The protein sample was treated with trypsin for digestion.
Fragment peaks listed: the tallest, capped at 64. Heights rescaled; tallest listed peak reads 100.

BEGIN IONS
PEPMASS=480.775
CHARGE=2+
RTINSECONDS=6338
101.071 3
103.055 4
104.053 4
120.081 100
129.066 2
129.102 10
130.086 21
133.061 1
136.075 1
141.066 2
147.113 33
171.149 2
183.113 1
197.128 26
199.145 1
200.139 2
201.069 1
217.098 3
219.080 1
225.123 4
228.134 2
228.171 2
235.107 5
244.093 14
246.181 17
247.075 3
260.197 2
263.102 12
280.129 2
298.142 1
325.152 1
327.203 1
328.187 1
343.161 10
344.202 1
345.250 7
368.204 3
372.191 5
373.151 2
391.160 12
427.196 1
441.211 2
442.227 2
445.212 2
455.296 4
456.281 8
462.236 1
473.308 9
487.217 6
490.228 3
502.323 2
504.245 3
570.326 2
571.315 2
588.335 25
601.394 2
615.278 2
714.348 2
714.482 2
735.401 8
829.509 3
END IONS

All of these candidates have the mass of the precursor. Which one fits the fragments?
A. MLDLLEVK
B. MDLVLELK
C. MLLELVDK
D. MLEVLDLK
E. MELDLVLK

Selected: B, MDLVLELK. Matched b and y ions stand at 4 for A, 7 for B, 2 for C, 3 for D and 3 for E.

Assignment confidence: almost certain
Ions assigned:
m/z 104.053: M immonium
m/z 129.102: y1-18
m/z 130.086: y1-17
m/z 147.113: y1
m/z 219.080: a2
m/z 247.075: b2
m/z 260.197: y2
m/z 441.211: b4-18
m/z 502.323: y4
m/z 601.394: y5
m/z 714.482: y6
m/z 829.509: y7